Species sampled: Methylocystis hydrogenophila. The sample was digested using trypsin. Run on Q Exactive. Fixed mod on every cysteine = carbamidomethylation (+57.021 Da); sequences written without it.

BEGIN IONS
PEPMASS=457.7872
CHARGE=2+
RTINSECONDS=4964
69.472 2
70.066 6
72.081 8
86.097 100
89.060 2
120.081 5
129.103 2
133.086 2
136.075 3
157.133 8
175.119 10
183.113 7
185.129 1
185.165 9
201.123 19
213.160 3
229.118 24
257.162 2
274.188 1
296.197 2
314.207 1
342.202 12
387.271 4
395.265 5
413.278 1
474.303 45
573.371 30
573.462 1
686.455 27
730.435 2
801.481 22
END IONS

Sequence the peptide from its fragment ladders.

The neutral mass calculated from the precursor m/z 457.7872 and charge 2+ is 913.560 Da.

y fragments, read from the C-terminus, starting with one water and one proton (19.018):
y1 175.119: +156.101 = R
y2 274.188: +99.069 = V
y3 387.271: +113.083 = L/I
y4 474.303: +87.032 = S
y5 573.371: +99.068 = V
y6 686.455: +113.084 = L/I
y7 801.481: +115.026 = D
Final y -> MH+: 113.09 = L/I

b ladder, read from the N-terminal end, beginning with a proton (1.007):
b2 229.118: +228.111 = a gap that fits D + L/I, or E + V, or M + P (order open)
b3 342.202: +113.084 = L/I

The matched peptide reads LDLVSLVR and has a calculated mass of 913.560 Da. The steps do not tell L from I, so the letters chosen there are not shown by the ladders.

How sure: 0.99
Assigned peaks:
72.081,imm V
86.097,imm L/I
175.119,y1
185.165,int(LV-CO)
201.123,a2
213.160,int(LV)
229.118,b2
257.162,y2-NH3
274.188,y2
314.207,a3
342.202,b3
387.271,y3
413.278,int(LVSL)
474.303,y4
573.371,y5
686.455,y6
801.481,y7